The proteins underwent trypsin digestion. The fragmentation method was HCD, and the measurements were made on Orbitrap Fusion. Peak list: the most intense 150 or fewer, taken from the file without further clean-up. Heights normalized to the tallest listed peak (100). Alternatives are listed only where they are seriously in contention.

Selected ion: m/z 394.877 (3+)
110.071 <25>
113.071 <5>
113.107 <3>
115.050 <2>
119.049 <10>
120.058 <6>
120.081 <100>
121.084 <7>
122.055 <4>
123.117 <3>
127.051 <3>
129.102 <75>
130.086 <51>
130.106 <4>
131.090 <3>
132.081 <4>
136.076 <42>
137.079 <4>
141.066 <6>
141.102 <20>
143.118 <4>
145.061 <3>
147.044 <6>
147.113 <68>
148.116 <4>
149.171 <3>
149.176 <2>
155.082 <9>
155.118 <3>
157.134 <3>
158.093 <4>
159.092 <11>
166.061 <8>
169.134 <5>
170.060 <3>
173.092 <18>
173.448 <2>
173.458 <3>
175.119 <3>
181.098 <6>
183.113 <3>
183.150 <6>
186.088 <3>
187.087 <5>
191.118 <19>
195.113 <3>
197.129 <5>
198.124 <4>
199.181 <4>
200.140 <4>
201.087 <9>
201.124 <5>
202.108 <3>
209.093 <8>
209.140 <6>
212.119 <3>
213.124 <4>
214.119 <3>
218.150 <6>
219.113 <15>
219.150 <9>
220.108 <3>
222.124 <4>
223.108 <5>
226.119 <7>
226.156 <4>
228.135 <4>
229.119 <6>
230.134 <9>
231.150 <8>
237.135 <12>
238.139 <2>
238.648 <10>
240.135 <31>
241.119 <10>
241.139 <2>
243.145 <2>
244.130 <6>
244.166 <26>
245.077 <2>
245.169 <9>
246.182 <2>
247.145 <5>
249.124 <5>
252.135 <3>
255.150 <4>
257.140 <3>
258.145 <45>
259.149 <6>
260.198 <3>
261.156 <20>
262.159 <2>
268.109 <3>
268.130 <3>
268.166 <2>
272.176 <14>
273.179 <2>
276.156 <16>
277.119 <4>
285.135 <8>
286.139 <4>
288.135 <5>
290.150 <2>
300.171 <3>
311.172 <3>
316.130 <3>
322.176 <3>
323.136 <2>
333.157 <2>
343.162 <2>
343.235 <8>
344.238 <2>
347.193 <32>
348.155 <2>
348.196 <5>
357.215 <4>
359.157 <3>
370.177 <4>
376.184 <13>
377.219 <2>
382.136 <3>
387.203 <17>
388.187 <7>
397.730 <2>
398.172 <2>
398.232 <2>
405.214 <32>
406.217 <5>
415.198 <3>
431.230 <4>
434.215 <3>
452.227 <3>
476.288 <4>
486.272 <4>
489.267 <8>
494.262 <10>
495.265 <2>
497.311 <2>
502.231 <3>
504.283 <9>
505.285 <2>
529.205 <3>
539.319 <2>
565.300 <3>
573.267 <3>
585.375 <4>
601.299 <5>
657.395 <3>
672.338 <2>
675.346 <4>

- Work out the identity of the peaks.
  y1 +K (147.113); y2 +E (276.156); y3 +A (347.193); y4 +F (494.262); y5 +A (565.300); b2 +KE (258.145); b3 +F (405.214); b4 +V (504.283); y1-H2O (129.102); y1-NH3 (130.086); b2-H2O (240.135); b2-NH3 (241.119); b3-H2O (387.203); b3-NH3 (388.187); b4-H2O (486.272); b4-NH3++ (244.130); b5-NH3 (601.299); b6-NH3 (672.338); a3 (377.219); a4 (476.288); internal NA-CO (158.093); internal AE-CO (173.092); internal NA (186.088); internal AF-CO (191.118); internal AE (201.087); internal VN (214.119); internal AF (219.113); internal FV-CO (219.150); internal FV (247.145); internal EF-CO (249.124); internal EF (277.119); internal AFA (290.150); internal NAF (333.157); internal FAE (348.155); imm(F) (120.081); imm(F) iso1 (121.084); y1-H2O iso1 (130.106); y1-NH3 iso1 (131.090); y1 iso1 (148.116); b2-H2O iso1 (241.139); b2 iso1 (259.149); y3 iso1 (348.196); b3 iso1 (406.217); y4 iso1 (495.265); b4 iso1 (505.285)

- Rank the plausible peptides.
  KEFVNAFAEK [0.99]

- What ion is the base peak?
  What appears at m/z 120.081 is imm(F), namely the immonium ion of phenylalanine.